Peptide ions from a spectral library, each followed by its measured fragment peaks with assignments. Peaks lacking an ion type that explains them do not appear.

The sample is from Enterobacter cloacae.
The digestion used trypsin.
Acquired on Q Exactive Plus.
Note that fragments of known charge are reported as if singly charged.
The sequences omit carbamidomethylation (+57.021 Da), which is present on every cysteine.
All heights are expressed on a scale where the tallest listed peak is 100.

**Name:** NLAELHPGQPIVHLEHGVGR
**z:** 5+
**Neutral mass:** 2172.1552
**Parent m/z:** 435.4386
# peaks
1213.682 (100) y11
1495.815 (87) y14
904.476 (87) y8
767.416 (59) y7
1003.544 (55) y9
200.140 (40) a2
525.290 (38) y5
654.333 (37) y6
388.232 (27) y4
251.150 (22) internal LH
1324.720 (19) y12-NH3
283.140 (18) internal PGQ
175.119 (17) y1
1478.788 (16) y14-NH3
1856.996 (15) y17-H2O
380.193 (15) internal ELH
183.149 (14) internal PI-CO
1398.763 (12) y13
362.182 (11) internal ELH-H2O
1116.628 (11) y10
237.136 (10) internal VH
173.092 (9) internal AE-CO
232.140 (9) y2
451.230 (9) internal AELH
223.156 (9) internal LH-CO
211.144 (8) internal PI
201.087 (7) internal AE
1632.876 (7) y15
Match confidence: confident